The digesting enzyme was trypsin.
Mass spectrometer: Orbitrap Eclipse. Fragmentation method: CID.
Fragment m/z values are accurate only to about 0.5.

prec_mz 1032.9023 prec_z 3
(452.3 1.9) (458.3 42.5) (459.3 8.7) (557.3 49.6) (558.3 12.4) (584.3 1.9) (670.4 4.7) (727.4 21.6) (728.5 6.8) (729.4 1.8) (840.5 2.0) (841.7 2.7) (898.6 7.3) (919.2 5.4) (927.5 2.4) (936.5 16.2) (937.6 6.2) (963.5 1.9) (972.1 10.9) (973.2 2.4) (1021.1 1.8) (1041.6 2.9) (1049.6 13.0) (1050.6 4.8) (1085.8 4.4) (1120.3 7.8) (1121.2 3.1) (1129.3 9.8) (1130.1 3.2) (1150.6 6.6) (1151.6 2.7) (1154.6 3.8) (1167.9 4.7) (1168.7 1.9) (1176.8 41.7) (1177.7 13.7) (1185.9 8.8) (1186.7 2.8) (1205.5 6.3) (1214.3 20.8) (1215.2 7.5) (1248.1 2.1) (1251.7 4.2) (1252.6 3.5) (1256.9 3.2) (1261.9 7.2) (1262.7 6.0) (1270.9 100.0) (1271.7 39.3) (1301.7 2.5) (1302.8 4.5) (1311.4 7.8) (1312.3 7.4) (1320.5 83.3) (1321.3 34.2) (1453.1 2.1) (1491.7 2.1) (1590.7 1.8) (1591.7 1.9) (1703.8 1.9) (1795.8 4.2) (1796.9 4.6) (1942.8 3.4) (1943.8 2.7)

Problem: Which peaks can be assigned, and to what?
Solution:
- b1, 452.3
- y4, 458.3
- y4 isotope, 459.3
- y5, 557.3
- y5 isotope, 558.3
- y6, 670.4
- y7, 727.4
- y7 isotope, 728.5
- y8, 840.5
- b14++, 898.6
- y9, 927.5
- b6, 936.5
- b6 isotope, 937.6
- b15++, 972.1
- y10, 1041.6
- b7, 1049.6
- b7 isotope, 1050.6
- b17++, 1085.8
- b18-H2O++, 1120.3
- b18++, 1129.3
- b8, 1150.6
- b8 isotope, 1151.6
- y11, 1154.6
- b19-H2O++, 1176.8
- b19++, 1185.9
- b20++, 1214.3
- b9, 1251.7
- b9 isotope, 1252.6
- b21-H2O++, 1261.9
- b21++, 1270.9
- y12, 1301.7
- b22++, 1320.5
- b14, 1795.8
- b14 isotope, 1796.9

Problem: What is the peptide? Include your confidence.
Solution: [TMTpro]-FGLNTVLTTDNSDLFINSIGIVPSVR
Assignment confidence: 0.99

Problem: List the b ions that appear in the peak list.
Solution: b1, b6, b7, b8, b9, b14, b15, b17, b18, b19, b20, b21 and b22.

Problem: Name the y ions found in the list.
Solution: y4, y5, y6, y7, y8, y9, y10, y11 and y12.